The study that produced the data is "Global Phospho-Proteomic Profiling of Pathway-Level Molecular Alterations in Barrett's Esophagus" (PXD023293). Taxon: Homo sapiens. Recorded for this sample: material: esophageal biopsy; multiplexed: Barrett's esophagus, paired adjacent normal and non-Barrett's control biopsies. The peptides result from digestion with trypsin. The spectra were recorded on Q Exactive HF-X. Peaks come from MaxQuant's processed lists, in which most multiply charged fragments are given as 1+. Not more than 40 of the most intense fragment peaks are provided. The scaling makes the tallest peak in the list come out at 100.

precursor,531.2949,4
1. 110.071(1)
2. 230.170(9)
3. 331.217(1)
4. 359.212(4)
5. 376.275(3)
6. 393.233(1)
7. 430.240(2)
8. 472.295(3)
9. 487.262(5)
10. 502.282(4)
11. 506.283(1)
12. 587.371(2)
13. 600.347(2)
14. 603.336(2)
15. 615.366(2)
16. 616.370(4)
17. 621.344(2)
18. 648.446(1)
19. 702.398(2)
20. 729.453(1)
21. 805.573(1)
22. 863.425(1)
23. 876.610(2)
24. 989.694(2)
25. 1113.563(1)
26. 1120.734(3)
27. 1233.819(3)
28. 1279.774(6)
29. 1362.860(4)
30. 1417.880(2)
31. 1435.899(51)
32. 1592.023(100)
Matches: {"[+229.1629]-GNNFNHISPIPPVPHPR": 0.60, "[+229.1629]-EAQSTARELEVMTAK[+229.1629]": 0.15}
Ions assigned, assuming the first: 110.071 = Imm-H | 230.170 = whole tag | 506.283 = y4 | 702.398 = y6 | 1113.563 = b8